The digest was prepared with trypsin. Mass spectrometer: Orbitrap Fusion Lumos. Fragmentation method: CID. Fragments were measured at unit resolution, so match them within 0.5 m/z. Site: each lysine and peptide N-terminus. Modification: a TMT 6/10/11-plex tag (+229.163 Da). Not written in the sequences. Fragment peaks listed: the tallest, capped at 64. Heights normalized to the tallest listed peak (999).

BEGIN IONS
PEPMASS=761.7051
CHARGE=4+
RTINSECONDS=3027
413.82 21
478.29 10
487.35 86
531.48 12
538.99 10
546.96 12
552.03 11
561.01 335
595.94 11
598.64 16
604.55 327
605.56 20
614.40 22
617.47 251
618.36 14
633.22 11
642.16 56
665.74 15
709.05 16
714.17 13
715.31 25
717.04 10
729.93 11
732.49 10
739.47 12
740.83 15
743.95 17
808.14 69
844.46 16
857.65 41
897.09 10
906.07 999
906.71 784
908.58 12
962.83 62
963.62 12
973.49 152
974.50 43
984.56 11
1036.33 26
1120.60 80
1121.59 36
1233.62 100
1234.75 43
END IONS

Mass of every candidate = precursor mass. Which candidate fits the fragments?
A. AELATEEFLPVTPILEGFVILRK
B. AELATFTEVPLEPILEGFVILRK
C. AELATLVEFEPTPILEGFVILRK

A. Matched b and y ions per candidate: 17 for A, 8 for B and 9 for C.

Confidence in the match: very high, 99%
Fragment matches: y12 2+ (808.14); y14 2+ (906.07); y14 3+ (604.55); y15 2+ (962.83); y15 3+ (642.16); y16 2+ (1036.33); b4 (614.40); b7 (973.49); b7 2+ (487.35); b8 (1120.60); b8 2+ (561.01); b9 (1233.62); b9 2+ (617.47); b7 13C (974.50); b8 13C (1121.59); b9 13C (1234.75)